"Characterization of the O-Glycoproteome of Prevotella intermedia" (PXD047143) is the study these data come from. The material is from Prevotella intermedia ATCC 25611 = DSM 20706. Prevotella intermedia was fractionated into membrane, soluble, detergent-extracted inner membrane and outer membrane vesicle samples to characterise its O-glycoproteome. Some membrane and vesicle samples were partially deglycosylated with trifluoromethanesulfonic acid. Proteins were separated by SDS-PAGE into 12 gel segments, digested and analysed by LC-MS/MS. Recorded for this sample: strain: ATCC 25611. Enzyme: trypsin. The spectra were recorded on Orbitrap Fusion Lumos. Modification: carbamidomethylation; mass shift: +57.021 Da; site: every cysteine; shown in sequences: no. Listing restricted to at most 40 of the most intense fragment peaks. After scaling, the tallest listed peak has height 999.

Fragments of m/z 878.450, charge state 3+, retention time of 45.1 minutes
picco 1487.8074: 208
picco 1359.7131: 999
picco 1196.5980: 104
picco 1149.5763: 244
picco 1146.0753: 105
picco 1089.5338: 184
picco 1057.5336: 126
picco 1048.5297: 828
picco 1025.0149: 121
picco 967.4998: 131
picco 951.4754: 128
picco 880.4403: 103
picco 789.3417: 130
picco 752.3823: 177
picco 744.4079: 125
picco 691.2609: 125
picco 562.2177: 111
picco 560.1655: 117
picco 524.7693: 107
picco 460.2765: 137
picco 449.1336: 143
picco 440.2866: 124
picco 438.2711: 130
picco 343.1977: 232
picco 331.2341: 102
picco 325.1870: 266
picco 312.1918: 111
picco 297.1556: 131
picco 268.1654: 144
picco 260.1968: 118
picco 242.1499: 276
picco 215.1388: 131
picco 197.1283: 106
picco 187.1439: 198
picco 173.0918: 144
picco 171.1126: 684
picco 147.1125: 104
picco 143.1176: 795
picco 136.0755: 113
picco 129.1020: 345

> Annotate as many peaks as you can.
- 147.1125: y1
- 260.1968: y2
- 331.2341: y3
- 460.2765: y4
- 752.3823: y6
- 880.4403: y7
- 951.4754: y8
- 1048.5297: y9
- 524.7693: y9++
- 1149.5763: y10
- 1359.7131: y12
- 1487.8074: y13
- 744.4079: y13++
- 967.4998: y17++
- 1025.0149: y18++
- 1089.5338: y19++
- 1146.0753: y20++
- 1196.5980: y21++
- 171.1126: b2
- 242.1499: b3
- 343.1977: b4
- 129.1020: y1-H2O
- 1057.5336: y19-CH4SO++
- 325.1870: b4-H2O
- 438.2711: b5-H2O
- 143.1176: a2
- 173.0918: internal-AT
- 187.1439: internal-TL-CO
- 197.1283: internal-TL-H2O
- 215.1388: internal-TL
- 297.1556: internal-PAQ
- 312.1918: internal-PLT
- 440.2866: internal-KPLT
- 449.1336: internal-EDGM[+15.9949]
- 136.0755: immonium Y

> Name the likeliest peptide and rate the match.
GLATLEDGM[+15.9949]EIKPLTPAQYEEALK (very strong)

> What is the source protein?
Efflux transporter periplasmic adaptor subunit (CTI16_02265, A0AAJ3RJL4), residues 396 to 419; the same sequence is also encoded elsewhere (other genes: 7).